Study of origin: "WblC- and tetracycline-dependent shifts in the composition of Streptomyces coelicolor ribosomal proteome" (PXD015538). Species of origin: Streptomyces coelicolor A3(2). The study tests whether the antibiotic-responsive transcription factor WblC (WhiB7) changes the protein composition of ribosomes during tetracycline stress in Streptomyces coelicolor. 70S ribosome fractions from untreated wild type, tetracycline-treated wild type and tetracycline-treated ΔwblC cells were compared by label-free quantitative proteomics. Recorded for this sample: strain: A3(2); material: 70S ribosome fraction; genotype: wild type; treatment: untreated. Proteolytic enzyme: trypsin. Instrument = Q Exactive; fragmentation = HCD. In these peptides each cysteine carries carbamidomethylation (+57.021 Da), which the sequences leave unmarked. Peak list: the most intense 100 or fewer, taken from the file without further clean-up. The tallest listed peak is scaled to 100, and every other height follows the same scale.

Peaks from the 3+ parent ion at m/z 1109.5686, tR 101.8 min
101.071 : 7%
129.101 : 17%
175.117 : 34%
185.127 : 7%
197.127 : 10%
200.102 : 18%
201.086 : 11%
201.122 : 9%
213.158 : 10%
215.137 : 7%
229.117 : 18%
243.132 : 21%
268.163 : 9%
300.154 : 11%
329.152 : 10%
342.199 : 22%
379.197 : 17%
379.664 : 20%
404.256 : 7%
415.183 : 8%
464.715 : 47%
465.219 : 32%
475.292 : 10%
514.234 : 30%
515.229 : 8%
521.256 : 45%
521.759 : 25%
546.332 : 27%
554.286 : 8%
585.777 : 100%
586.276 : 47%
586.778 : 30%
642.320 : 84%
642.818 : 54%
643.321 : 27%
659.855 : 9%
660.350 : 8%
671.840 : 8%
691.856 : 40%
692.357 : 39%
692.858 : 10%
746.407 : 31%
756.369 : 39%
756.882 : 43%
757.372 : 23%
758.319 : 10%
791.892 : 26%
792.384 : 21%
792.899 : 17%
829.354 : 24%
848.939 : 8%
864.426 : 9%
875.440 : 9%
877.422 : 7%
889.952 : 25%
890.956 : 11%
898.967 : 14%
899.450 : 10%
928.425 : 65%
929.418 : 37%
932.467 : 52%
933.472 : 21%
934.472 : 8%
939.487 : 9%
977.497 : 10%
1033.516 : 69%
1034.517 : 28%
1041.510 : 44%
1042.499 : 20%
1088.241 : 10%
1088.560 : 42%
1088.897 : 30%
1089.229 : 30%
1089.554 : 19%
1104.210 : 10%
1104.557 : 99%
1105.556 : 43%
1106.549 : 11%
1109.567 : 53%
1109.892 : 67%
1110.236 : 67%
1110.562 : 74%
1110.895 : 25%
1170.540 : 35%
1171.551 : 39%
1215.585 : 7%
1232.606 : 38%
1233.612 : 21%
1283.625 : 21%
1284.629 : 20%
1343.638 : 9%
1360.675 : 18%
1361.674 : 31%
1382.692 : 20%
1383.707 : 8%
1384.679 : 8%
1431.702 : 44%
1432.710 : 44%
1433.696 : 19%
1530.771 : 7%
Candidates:
1) RGDNAPM(ox)AVIELVEALTVAQQATGEAEAATKR | 0.99
Molecular formula: C139H236N42O50S; Theoretical neutral mass: 3325.6936 Da; Source protein: Large ribosomal subunit protein bL17 (rplQ, O86775); Position in protein: 104-135; Taxon: Streptomyces coelicolor; Observed mass: 3325.684 Da; Residues the ladder does not order: R1-D3, N4-A5, P6-M7, L16-T17, A26-E27, T30-K31
Explained peaks:
175.117	y1
404.256	y3
475.292	y4
546.332	y5
746.407	y7
875.440	y8
932.467	y9
1033.516	y10
1104.557	y11
1232.606	y12
1360.675	y13
1431.702	y14
1530.771	y15
329.152	b3
514.234	b5
758.319	b7
379.664	b7(2+)
829.354	b8
415.183	b8(2+)
928.425	b9
464.715	b9(2+)
1041.510	b10
521.256	b10(2+)
1170.540	b11
585.777	b11(2+)
1283.625	b12
642.320	b12(2+)
1382.692	b13
691.856	b13(2+)
756.369	b14(2+)
791.892	b15(2+)
898.967	b17(2+)
1215.585	y12-17
1343.638	y13-17
671.840	y13-18(2+)
756.882	y15-18(2+)
864.426	y17-17(2+)
899.450	y18-18(2+)
1106.549	b11-64
889.952	b17-18(2+)
939.487	b18-18(2+)
1109.567	prec(3+)
185.127	AL internal
197.127	LT-18 internal
200.102	AQ internal
201.086	EA internal
201.122	TV internal
213.158	VI internal
215.137	LT internal
229.117	VE internal
243.132	IE internal
300.154	VEA internal
342.199	VIE internal
101.071	Imm-Q
465.219	b9(2+) M+1
521.759	b10(2+) M+1
586.276	b11(2+) M+1
586.778	b11(2+) M+2
642.818	b12(2+) M+1
643.321	b12(2+) M+2
692.357	b13(2+) M+1
692.858	b13(2+) M+2
933.472	y9 M+1
934.472	y9 M+2
1034.517	y10 M+1
1105.556	y11 M+1
1109.892	prec(3+) M+1
1110.236	prec(3+) M+2
1110.562	prec(3+) M+3
1171.551	b11 M+1
1233.612	y12 M+1
1284.629	b12 M+1
1383.707	b13 M+1
1432.710	y14 M+1